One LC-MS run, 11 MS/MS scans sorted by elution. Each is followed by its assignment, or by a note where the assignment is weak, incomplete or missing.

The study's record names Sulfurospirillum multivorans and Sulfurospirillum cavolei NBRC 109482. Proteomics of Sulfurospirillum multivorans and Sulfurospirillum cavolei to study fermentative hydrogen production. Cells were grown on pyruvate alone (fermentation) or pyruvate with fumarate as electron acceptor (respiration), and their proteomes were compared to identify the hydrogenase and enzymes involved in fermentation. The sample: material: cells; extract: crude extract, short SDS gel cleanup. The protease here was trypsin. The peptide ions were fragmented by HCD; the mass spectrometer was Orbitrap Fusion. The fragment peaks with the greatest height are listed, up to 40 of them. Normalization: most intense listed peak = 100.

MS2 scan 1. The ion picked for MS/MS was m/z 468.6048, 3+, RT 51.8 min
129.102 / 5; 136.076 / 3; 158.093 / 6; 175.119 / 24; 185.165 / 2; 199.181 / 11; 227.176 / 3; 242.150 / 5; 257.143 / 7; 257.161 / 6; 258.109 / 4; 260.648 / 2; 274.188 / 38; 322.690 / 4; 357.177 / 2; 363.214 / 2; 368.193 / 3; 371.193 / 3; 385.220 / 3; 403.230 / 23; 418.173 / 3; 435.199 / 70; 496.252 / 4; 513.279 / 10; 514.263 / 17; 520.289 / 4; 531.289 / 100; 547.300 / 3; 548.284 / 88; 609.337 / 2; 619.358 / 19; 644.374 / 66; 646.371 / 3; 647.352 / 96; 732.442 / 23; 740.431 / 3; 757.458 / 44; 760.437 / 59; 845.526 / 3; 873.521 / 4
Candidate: VIRM[+15.9949]MLLELNR (confidence 0.40)
Precursor neutral mass: 1402.793 Da
Explained peaks:
129.102 / 5 (unknown); 136.076 / 3 (unknown); 158.093 / 6 (y1-NH3); 175.119 / 24 (y1); 185.165 / 2 (a2); 199.181 / 11 (unknown); 227.176 / 3 (unknown); 242.150 / 5 (unknown); 257.143 / 7 (y4-H2O^2); 257.161 / 6 (unknown); 258.109 / 4 (unknown); 260.648 / 2 (unknown); 274.188 / 38 (unknown); 322.690 / 4 (y5^2); 357.177 / 2 (int. ELN); 363.214 / 2 (unknown); 368.193 / 3 (unknown); 371.193 / 3 (unknown); 385.220 / 3 (y3-NH3); 403.230 / 23 (unknown); 418.173 / 3 (unknown); 435.199 / 70 (unknown); 496.252 / 4 (unknown); 513.279 / 10 (y4-H2O); 514.263 / 17 (y4-NH3); 520.289 / 4 (unknown); 531.289 / 100 (y4); 547.300 / 3 (unknown); 548.284 / 88 (unknown); 609.337 / 2 (unknown); 619.358 / 19 (unknown); 644.374 / 66 (y5); 646.371 / 3 (unknown); 647.352 / 96 (unknown); 732.442 / 23 (unknown); 740.431 / 3 (y6-NH3); 757.458 / 44 (y6); 760.437 / 59 (unknown); 845.526 / 3 (unknown); 873.521 / 4 (unknown)

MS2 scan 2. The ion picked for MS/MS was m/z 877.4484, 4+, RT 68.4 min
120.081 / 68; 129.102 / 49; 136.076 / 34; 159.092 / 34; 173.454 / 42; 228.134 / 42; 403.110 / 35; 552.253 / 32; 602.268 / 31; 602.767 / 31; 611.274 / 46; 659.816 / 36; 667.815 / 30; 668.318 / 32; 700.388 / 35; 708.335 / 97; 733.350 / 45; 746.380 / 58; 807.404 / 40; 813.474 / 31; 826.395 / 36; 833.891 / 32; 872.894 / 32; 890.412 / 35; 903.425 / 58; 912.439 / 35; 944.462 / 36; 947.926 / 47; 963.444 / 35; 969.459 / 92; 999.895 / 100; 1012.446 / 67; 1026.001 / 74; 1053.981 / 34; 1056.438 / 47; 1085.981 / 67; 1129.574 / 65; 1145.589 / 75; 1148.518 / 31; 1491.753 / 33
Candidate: KDLETLLNSDVQVINATC[+57.0215]PYVTKPQEIC[+57.0215]EK with an M+1 precursor (confidence 0.90)
Mods: carbamidomethylation on C18 and carbamidomethylation on C28; Intensity explained: 32%; Source protein: 4-hydroxy-3-methylbut-2-enyl diphosphate reductase (ispH, A0AA86AJV7); Residues: 75-104; Precursor neutral mass: 3505.764 Da (M+1 peak); Residues whose order the peaks leave open: K1-L6, N8-D10, V11-V13, A16-T17, P19-K23, P24-K30
Explained peaks:
120.081 / 68 (unknown); 129.102 / 49 (y1-H2O); 136.076 / 34 (Y immonium); 159.092 / 34 (unknown); 173.454 / 42 (unknown); 228.134 / 42 (unknown); 403.110 / 35 (unknown); 552.253 / 32 (unknown); 602.268 / 31 (unknown); 602.767 / 31 (unknown); 611.274 / 46 (unknown); 659.816 / 36 (unknown); 667.815 / 30 (unknown); 668.318 / 32 (unknown); 700.388 / 35 (b6); 708.335 / 97 (unknown); 733.350 / 45 (unknown); 746.380 / 58 (y12^2); 807.404 / 40 (unknown); 813.474 / 31 (b7); 826.395 / 36 (y13^2); 833.891 / 32 (unknown); 872.894 / 32 (unknown); 890.412 / 35 (unknown); 903.425 / 58 (y7); 912.439 / 35 (y15^2); 944.462 / 36 (unknown); 947.926 / 47 (unknown); 963.444 / 35 (unknown); 969.459 / 92 (y16^2); 999.895 / 100 (unknown); 1012.446 / 67 (unknown); 1026.001 / 74 (y17^2); 1053.981 / 34 (unknown); 1056.438 / 47 (unknown); 1085.981 / 67 (unknown); 1129.574 / 65 (b10); 1145.589 / 75 (unknown); 1148.518 / 31 (unknown); 1491.753 / 33 (y12)

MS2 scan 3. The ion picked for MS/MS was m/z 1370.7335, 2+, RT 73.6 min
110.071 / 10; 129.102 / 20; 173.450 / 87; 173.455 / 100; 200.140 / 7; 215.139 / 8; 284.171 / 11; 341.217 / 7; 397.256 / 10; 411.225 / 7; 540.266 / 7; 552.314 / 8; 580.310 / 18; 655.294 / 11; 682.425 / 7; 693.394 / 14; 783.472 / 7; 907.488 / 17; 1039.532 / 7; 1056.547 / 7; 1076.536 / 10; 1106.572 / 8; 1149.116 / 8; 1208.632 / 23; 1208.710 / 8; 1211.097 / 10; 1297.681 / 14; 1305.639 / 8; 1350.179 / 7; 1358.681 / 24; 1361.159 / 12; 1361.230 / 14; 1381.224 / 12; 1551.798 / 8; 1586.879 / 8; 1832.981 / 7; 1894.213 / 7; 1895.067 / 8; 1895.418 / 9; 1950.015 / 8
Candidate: TIVEHIVDSLNEQHEIVTATILHK with an M+1 precursor (confidence 0.85)
Mods: none; Intensity explained: 29%; Source protein: Xanthine dehydrogenase accessory protein (SMUL_2094, A0AA86AMZ2); Residues: 3-26; Precursor neutral mass: 2739.452 Da (M+1 peak); Residues whose order the peaks leave open: T1-I2, V3-E4, V7-D8, S9-V17, A19-I21, H23-K24
Explained peaks:
110.071 / 10 (H immonium); 129.102 / 20 (y1-H2O); 173.450 / 87 (unknown); 173.455 / 100 (unknown); 200.140 / 7 (unknown); 215.139 / 8 (b2); 284.171 / 11 (y2); 341.217 / 7 (unknown); 397.256 / 10 (y3); 411.225 / 7 (unknown); 540.266 / 7 (unknown); 552.314 / 8 (a5); 580.310 / 18 (b5); 655.294 / 11 (unknown); 682.425 / 7 (y6); 693.394 / 14 (b6); 783.472 / 7 (y7); 907.488 / 17 (b8); 1039.532 / 7 (unknown); 1056.547 / 7 (unknown); 1076.536 / 10 (unknown); 1106.572 / 8 (b20-H2O^2); 1149.116 / 8 (y20^2); 1208.632 / 23 (unknown); 1208.710 / 8 (unknown); 1211.097 / 10 (unknown); 1297.681 / 14 (unknown); 1305.639 / 8 (unknown); 1350.179 / 7 (unknown); 1358.681 / 24 (unknown); 1361.159 / 12 (unknown); 1361.230 / 14 (prec-H2O^2); 1381.224 / 12 (unknown); 1551.798 / 8 (unknown); 1586.879 / 8 (unknown); 1832.981 / 7 (y16); 1894.213 / 7 (unknown); 1895.067 / 8 (unknown); 1895.418 / 9 (unknown); 1950.015 / 8 (unknown)

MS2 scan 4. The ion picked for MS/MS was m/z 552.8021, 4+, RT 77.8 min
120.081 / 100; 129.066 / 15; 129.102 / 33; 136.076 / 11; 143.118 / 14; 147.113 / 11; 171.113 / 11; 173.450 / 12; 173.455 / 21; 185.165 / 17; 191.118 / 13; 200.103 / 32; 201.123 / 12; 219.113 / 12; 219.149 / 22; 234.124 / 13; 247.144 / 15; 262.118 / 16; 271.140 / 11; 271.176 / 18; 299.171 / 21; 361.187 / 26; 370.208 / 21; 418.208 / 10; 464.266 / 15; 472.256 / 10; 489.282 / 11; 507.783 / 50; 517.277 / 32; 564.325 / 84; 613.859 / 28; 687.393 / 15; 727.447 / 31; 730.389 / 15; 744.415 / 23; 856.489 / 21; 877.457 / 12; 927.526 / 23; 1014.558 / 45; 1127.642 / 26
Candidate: AGAVAFVNFILSPEGQAIM[+15.9949]KK with an M+1 precursor (confidence 0.80)
Precursor neutral mass: 2207.179 Da (M+1 peak)
Explained peaks:
120.081 / 100 (F immonium); 129.066 / 15 (b2); 129.102 / 33 (y1-H2O); 136.076 / 11 (unknown); 143.118 / 14 (unknown); 147.113 / 11 (y1); 171.113 / 11 (unknown); 173.450 / 12 (unknown); 173.455 / 21 (unknown); 185.165 / 17 (unknown); 191.118 / 13 (unknown); 200.103 / 32 (b3); 201.123 / 12 (unknown); 219.113 / 12 (unknown); 219.149 / 22 (unknown); 234.124 / 13 (unknown); 247.144 / 15 (unknown); 262.118 / 16 (unknown); 271.140 / 11 (unknown); 271.176 / 18 (a4); 299.171 / 21 (b4); 361.187 / 26 (int. FVN); 370.208 / 21 (b5); 418.208 / 10 (unknown); 464.266 / 15 (unknown); 472.256 / 10 (unknown); 489.282 / 11 (a6); 507.783 / 50 (unknown); 517.277 / 32 (b6); 564.325 / 84 (unknown); 613.859 / 28 (unknown); 687.393 / 15 (unknown); 727.447 / 31 (y7-CH4SO); 730.389 / 15 (b8); 744.415 / 23 (unknown); 856.489 / 21 (y8-CH4SO); 877.457 / 12 (b9); 927.526 / 23 (unknown); 1014.558 / 45 (unknown); 1127.642 / 26 (unknown)

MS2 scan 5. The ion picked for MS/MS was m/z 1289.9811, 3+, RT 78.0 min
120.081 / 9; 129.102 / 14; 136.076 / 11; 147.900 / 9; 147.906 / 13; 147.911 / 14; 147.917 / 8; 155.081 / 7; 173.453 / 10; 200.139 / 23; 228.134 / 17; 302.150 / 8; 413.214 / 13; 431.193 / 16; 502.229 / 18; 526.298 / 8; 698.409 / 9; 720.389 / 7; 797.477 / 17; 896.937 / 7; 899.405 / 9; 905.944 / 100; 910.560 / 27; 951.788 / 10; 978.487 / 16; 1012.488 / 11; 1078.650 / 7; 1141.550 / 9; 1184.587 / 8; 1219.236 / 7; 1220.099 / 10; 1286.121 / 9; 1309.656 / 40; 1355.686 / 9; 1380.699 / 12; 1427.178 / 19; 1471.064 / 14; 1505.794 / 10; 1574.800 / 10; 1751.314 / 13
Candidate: NIGQIYESSLQNSSDVKNLNASSDELLNLSNTLASK with an M+1 precursor (confidence 0.50)
Precursor neutral mass: 3866.921 Da (M+1 peak)
Explained peaks:
120.081 / 9 (unknown); 129.102 / 14 (y1-H2O); 136.076 / 11 (Y immonium); 147.900 / 9 (unknown); 147.906 / 13 (unknown); 147.911 / 14 (unknown); 147.917 / 8 (unknown); 155.081 / 7 (unknown); 173.453 / 10 (unknown); 200.139 / 23 (a2); 228.134 / 17 (b2); 302.150 / 8 (unknown); 413.214 / 13 (b4); 431.193 / 16 (unknown); 502.229 / 18 (unknown); 526.298 / 8 (b5); 698.409 / 9 (unknown); 720.389 / 7 (y7); 797.477 / 17 (unknown); 896.937 / 7 (unknown); 899.405 / 9 (unknown); 905.944 / 100 (unknown); 910.560 / 27 (unknown); 951.788 / 10 (unknown); 978.487 / 16 (unknown); 1012.488 / 11 (unknown); 1078.650 / 7 (unknown); 1141.550 / 9 (unknown); 1184.587 / 8 (unknown); 1219.236 / 7 (unknown); 1220.099 / 10 (unknown); 1286.121 / 9 (unknown); 1309.656 / 40 (unknown); 1355.686 / 9 (unknown); 1380.699 / 12 (unknown); 1427.178 / 19 (unknown); 1471.064 / 14 (unknown); 1505.794 / 10 (unknown); 1574.800 / 10 (y15-NH3); 1751.314 / 13 (unknown)

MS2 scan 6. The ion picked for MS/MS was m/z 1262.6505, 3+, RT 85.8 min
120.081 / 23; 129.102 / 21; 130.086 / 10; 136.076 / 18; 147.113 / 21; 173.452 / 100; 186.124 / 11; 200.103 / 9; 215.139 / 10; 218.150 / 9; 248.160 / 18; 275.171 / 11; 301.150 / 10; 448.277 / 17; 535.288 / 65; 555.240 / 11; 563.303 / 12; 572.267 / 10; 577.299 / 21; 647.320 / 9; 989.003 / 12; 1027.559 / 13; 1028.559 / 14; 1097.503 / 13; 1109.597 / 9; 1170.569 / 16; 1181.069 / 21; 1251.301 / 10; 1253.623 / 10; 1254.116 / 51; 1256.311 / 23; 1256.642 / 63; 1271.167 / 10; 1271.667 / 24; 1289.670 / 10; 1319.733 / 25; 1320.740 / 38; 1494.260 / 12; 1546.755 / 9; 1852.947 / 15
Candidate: QATLEQKLEEQSEQLAQNSQIVHDFLTIDTVTK with an M+1 precursor (confidence 0.55)
Precursor neutral mass: 3784.930 Da (M+1 peak)
Explained peaks:
120.081 / 23 (F immonium); 129.102 / 21 (y1-H2O); 130.086 / 10 (y1-NH3); 136.076 / 18 (unknown); 147.113 / 21 (y1); 173.452 / 100 (unknown); 186.124 / 11 (unknown); 200.103 / 9 (b2); 215.139 / 10 (unknown); 218.150 / 9 (unknown); 248.160 / 18 (y2); 275.171 / 11 (unknown); 301.150 / 10 (b3); 448.277 / 17 (y4); 535.288 / 65 (unknown); 555.240 / 11 (unknown); 563.303 / 12 (y5); 572.267 / 10 (unknown); 577.299 / 21 (unknown); 647.320 / 9 (unknown); 989.003 / 12 (unknown); 1027.559 / 13 (unknown); 1028.559 / 14 (unknown); 1097.503 / 13 (unknown); 1109.597 / 9 (unknown); 1170.569 / 16 (unknown); 1181.069 / 21 (unknown); 1251.301 / 10 (unknown); 1253.623 / 10 (unknown); 1254.116 / 51 (unknown); 1256.311 / 23 (prec-H2O^3); 1256.642 / 63 (prec-NH3^3); 1271.167 / 10 (unknown); 1271.667 / 24 (y11-H2O); 1289.670 / 10 (y11); 1319.733 / 25 (unknown); 1320.740 / 38 (unknown); 1494.260 / 12 (unknown); 1546.755 / 9 (b27-NH3^2); 1852.947 / 15 (unknown)

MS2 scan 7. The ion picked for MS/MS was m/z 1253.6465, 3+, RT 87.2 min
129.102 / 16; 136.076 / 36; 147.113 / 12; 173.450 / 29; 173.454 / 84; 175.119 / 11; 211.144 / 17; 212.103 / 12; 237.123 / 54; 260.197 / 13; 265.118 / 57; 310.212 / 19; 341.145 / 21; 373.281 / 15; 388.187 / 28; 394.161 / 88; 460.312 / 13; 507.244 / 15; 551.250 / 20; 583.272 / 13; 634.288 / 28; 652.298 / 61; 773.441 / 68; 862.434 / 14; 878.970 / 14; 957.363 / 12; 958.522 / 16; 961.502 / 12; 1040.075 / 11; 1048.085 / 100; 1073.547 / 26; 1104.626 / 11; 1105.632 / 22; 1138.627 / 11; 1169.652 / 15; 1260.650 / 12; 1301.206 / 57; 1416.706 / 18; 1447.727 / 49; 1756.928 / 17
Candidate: TQQEVLLLPMEN[+0.9840]HEAIVIGASTENPYFVLSSGIR with an M+2 precursor (confidence 0.15); alternatively TQQEVLLLPMENHEAIVIGASTEN[+0.9840]PYFVLSSGIR with an M+2 precursor (confidence 0.10)
Precursor neutral mass: 3757.918 Da (M+2 peak)
Explained peaks, taking the likeliest candidate:
129.102 / 16 (unknown); 136.076 / 36 (Y immonium); 147.113 / 12 (unknown); 173.450 / 29 (unknown); 173.454 / 84 (unknown); 175.119 / 11 (y1); 211.144 / 17 (unknown); 212.103 / 12 (b2-H2O); 237.123 / 54 (unknown); 260.197 / 13 (unknown); 265.118 / 57 (unknown); 310.212 / 19 (unknown); 341.145 / 21 (b3-NH3); 373.281 / 15 (unknown); 388.187 / 28 (unknown); 394.161 / 88 (unknown); 460.312 / 13 (unknown); 507.244 / 15 (unknown); 551.250 / 20 (unknown); 583.272 / 13 (unknown); 634.288 / 28 (unknown); 652.298 / 61 (unknown); 773.441 / 68 (unknown); 862.434 / 14 (unknown); 878.970 / 14 (unknown); 957.363 / 12 (unknown); 958.522 / 16 (unknown); 961.502 / 12 (unknown); 1040.075 / 11 (unknown); 1048.085 / 100 (unknown); 1073.547 / 26 (unknown); 1104.626 / 11 (unknown); 1105.632 / 22 (unknown); 1138.627 / 11 (y10); 1169.652 / 15 (unknown); 1260.650 / 12 (unknown); 1301.206 / 57 (unknown); 1416.706 / 18 (y26^2); 1447.727 / 49 (unknown); 1756.928 / 17 (unknown)

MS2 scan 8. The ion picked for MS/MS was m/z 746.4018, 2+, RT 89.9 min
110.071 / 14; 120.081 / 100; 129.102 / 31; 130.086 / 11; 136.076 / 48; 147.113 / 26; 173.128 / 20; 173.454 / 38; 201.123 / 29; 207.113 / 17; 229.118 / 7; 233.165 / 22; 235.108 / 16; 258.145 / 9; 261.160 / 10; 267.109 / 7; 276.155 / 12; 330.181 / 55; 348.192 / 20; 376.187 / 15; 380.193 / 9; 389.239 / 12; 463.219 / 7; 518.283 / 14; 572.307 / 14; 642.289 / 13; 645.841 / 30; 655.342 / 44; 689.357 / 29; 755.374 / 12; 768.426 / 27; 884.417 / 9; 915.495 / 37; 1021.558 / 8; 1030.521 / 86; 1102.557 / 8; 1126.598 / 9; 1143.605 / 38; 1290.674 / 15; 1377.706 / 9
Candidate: LSFLDFLHELEK with an M+1 precursor (confidence 0.99)
Mods: none; Intensity explained: 85%; Source protein: NTP transferase domain-containing protein (SMUL_2481, A0AA86AN62); Residues: 178-189; Precursor neutral mass: 1490.789 Da (M+1 peak); Residues whose order the peaks leave open: none
Explained peaks:
110.071 / 14 (H immonium); 120.081 / 100 (F immonium); 129.102 / 31 (y1-H2O); 130.086 / 11 (y1-NH3); 136.076 / 48 (unknown); 147.113 / 26 (y1); 173.128 / 20 (a2); 173.454 / 38 (unknown); 201.123 / 29 (b2); 207.113 / 17 (int. SF-CO); 229.118 / 7 (int. LD); 233.165 / 22 (int. FL-CO); 235.108 / 16 (int. SF); 258.145 / 9 (y2-H2O); 261.160 / 10 (int. FL); 267.109 / 7 (int. HE); 276.155 / 12 (y2); 330.181 / 55 (b3-H2O); 348.192 / 20 (b3); 376.187 / 15 (int. FLD); 380.193 / 9 (int. LHE); 389.239 / 12 (y3); 463.219 / 7 (int. SFLD); 518.283 / 14 (y4); 572.307 / 14 (y9^2); 642.289 / 13 (unknown); 645.841 / 30 (y10^2); 655.342 / 44 (y5); 689.357 / 29 (y11^2); 755.374 / 12 (unknown); 768.426 / 27 (y6); 884.417 / 9 (unknown); 915.495 / 37 (y7); 1021.558 / 8 (unknown); 1030.521 / 86 (y8); 1102.557 / 8 (b9); 1126.598 / 9 (unknown); 1143.605 / 38 (y9); 1290.674 / 15 (y10); 1377.706 / 9 (y11)

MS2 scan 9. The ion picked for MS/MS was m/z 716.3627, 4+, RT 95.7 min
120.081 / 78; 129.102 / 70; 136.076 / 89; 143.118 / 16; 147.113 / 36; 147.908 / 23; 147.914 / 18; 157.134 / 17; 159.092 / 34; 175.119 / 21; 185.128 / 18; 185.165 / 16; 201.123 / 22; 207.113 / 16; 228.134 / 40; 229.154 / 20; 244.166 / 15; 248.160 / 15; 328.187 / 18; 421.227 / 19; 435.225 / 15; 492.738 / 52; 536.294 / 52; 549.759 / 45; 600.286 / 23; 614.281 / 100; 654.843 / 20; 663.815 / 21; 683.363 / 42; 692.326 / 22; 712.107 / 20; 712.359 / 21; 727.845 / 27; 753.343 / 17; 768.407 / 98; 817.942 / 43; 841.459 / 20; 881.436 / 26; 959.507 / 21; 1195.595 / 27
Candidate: LREHFWDNEVGAVINSIKDEFNTK with an M+1 precursor (confidence 0.99)
Mods: none; Intensity explained: 69%; Source protein: ATPase domain-containing protein (SMUL_2221, A0AA86AND3); Residues: 266-289; Precursor neutral mass: 2861.422 Da (M+1 peak); Residues whose order the peaks leave open: L1-H4, N15-I17, D19-N22
Explained peaks:
120.081 / 78 (F immonium); 129.102 / 70 (y1-H2O); 136.076 / 89 (unknown); 143.118 / 16 (unknown); 147.113 / 36 (y1); 147.908 / 23 (unknown); 147.914 / 18 (unknown); 157.134 / 17 (unknown); 159.092 / 34 (W immonium); 175.119 / 21 (unknown); 185.128 / 18 (unknown); 185.165 / 16 (unknown); 201.123 / 22 (int. SI); 207.113 / 16 (unknown); 228.134 / 40 (int. IN); 229.154 / 20 (unknown); 244.166 / 15 (unknown); 248.160 / 15 (y2); 328.187 / 18 (unknown); 421.227 / 19 (unknown); 435.225 / 15 (b6^2); 492.738 / 52 (b7^2); 536.294 / 52 (b4); 549.759 / 45 (b8^2); 600.286 / 23 (unknown); 614.281 / 100 (b9^2); 654.843 / 20 (y11^2); 663.815 / 21 (b10^2); 683.363 / 42 (b5); 692.326 / 22 (b11^2); 712.107 / 20 (unknown); 712.359 / 21 (unknown); 727.845 / 27 (b12^2); 753.343 / 17 (y6); 768.407 / 98 (y14^2); 817.942 / 43 (y15^2); 841.459 / 20 (unknown); 881.436 / 26 (y7); 959.507 / 21 (unknown); 1195.595 / 27 (y10)

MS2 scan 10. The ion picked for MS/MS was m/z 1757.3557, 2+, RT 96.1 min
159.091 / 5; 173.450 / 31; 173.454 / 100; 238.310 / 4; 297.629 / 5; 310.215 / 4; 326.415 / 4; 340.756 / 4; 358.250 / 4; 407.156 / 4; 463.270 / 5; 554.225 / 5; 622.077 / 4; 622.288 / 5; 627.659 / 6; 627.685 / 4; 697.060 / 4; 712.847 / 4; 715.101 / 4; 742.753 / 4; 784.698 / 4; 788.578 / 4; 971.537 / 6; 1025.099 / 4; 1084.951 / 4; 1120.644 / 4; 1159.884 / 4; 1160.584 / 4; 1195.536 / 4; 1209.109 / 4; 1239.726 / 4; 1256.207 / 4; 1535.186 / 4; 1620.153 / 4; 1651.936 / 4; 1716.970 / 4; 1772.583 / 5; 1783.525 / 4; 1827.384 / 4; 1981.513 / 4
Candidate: YENFIGGEWVPPLNGEYFDNLSPVDGELLTK with an M+1 precursor (confidence 0.60)
Precursor neutral mass: 3512.697 Da (M+1 peak)
Explained peaks:
159.091 / 5 (W immonium); 173.450 / 31 (unknown); 173.454 / 100 (unknown); 238.310 / 4 (unknown); 297.629 / 5 (unknown); 310.215 / 4 (unknown); 326.415 / 4 (unknown); 340.756 / 4 (unknown); 358.250 / 4 (unknown); 407.156 / 4 (b3); 463.270 / 5 (unknown); 554.225 / 5 (b4); 622.077 / 4 (unknown); 622.288 / 5 (unknown); 627.659 / 6 (unknown); 627.685 / 4 (unknown); 697.060 / 4 (unknown); 712.847 / 4 (unknown); 715.101 / 4 (unknown); 742.753 / 4 (unknown); 784.698 / 4 (unknown); 788.578 / 4 (unknown); 971.537 / 6 (y9); 1025.099 / 4 (unknown); 1084.951 / 4 (unknown); 1120.644 / 4 (unknown); 1159.884 / 4 (unknown); 1160.584 / 4 (unknown); 1195.536 / 4 (b10); 1209.109 / 4 (y22^2); 1239.726 / 4 (unknown); 1256.207 / 4 (unknown); 1535.186 / 4 (unknown); 1620.153 / 4 (unknown); 1651.936 / 4 (unknown); 1716.970 / 4 (unknown); 1772.583 / 5 (unknown); 1783.525 / 4 (unknown); 1827.384 / 4 (unknown); 1981.513 / 4 (unknown)

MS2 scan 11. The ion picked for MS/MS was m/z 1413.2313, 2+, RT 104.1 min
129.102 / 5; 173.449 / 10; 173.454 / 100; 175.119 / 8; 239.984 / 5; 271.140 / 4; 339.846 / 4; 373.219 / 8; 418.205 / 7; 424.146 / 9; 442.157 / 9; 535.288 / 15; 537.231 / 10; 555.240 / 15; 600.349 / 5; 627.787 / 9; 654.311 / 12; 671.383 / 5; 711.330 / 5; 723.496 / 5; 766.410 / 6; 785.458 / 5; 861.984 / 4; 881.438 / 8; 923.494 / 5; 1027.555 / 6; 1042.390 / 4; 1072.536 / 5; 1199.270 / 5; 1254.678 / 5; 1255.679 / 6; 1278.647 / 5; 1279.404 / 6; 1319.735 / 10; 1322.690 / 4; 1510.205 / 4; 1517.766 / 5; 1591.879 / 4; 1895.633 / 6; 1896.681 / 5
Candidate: KINDRENTAVIFLHVNN[+0.9840]LSDINER (confidence 0.20); alternatively KINDRENTAVIFLHVN[+0.9840]NLSDINER (confidence 0.20); alternatively KIN[+0.9840]DRENTAVIFLHVNNLSDINER (confidence 0.15)
Precursor neutral mass: 2824.448 Da
Explained peaks, taking the likeliest candidate:
129.102 / 5 (unknown); 173.449 / 10 (unknown); 173.454 / 100 (unknown); 175.119 / 8 (y1); 239.984 / 5 (unknown); 271.140 / 4 (unknown); 339.846 / 4 (unknown); 373.219 / 8 (unknown); 418.205 / 7 (y3); 424.146 / 9 (unknown); 442.157 / 9 (unknown); 535.288 / 15 (unknown); 537.231 / 10 (unknown); 555.240 / 15 (unknown); 600.349 / 5 (unknown); 627.787 / 9 (unknown); 654.311 / 12 (unknown); 671.383 / 5 (unknown); 711.330 / 5 (unknown); 723.496 / 5 (unknown); 766.410 / 6 (unknown); 785.458 / 5 (unknown); 861.984 / 4 (unknown); 881.438 / 8 (unknown); 923.494 / 5 (unknown); 1027.555 / 6 (unknown); 1042.390 / 4 (unknown); 1072.536 / 5 (unknown); 1199.270 / 5 (unknown); 1254.678 / 5 (b11); 1255.679 / 6 (b11 isotope); 1278.647 / 5 (unknown); 1279.404 / 6 (unknown); 1319.735 / 10 (unknown); 1322.690 / 4 (unknown); 1510.205 / 4 (unknown); 1517.766 / 5 (unknown); 1591.879 / 4 (unknown); 1895.633 / 6 (unknown); 1896.681 / 5 (unknown)